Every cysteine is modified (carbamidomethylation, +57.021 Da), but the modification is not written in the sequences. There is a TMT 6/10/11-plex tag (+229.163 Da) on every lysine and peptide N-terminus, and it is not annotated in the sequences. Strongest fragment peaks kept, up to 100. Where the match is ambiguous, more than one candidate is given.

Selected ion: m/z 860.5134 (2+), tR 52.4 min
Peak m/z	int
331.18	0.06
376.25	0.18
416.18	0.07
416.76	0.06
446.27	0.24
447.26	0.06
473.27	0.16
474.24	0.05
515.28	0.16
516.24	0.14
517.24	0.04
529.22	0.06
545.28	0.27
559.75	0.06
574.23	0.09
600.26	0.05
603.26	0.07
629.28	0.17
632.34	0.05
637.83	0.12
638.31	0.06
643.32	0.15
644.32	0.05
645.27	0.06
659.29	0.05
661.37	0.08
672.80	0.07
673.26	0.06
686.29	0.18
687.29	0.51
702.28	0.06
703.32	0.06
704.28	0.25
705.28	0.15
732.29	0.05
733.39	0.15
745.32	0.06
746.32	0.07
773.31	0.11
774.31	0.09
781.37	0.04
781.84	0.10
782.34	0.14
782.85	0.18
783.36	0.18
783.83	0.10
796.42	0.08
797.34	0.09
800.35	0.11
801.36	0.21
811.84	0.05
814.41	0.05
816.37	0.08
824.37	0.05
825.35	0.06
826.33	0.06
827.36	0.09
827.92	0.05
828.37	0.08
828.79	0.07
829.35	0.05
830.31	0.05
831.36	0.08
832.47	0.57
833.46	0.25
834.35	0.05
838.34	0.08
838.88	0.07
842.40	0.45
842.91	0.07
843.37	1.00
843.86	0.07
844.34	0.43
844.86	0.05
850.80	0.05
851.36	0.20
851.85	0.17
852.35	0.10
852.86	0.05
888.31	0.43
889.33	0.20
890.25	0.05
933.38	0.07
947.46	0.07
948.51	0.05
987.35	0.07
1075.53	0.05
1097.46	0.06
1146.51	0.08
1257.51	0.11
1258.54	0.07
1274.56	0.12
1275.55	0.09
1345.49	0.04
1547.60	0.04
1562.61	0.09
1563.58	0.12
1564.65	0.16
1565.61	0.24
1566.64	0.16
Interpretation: TDQAQDVKK
Reliability: 0.99
Molecular formula: C66[13C]12H133N16[15N]3O23
Precursor mass error: -0.7 ppm
Order taken from the database: none
Matched peaks: 832.47 [y3], 888.31 [b6], 833.46 [y3 iso1], 446.27 [b2], 889.33 [b6 iso1], 851.36 [parent-H2O++], 376.25 [y1], 733.39 [y2], 637.83 [y7++], 1274.56 [y7], 773.31 [b5], 574.23 [b3], 1275.55 [y7 iso1], 1146.51 [y6], 947.46 [y4], 987.35 [b7], 645.27 [b4], 447.26 [b2 iso1], 745.32 [a5], 331.18 [b1], 1075.53 [y5], 948.51 [y4 iso1]

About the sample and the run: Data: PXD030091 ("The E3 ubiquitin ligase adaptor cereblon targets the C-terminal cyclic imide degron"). The study's record names Homo sapiens and Bos taurus. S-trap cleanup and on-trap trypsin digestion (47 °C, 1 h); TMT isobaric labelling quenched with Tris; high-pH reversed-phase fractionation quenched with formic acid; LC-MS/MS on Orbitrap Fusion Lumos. The sample: strain: MM.1S; material: cells. Digest: trypsin. Instrument: Orbitrap Fusion Lumos, CID. Fragment tolerance: 0.5 m/z.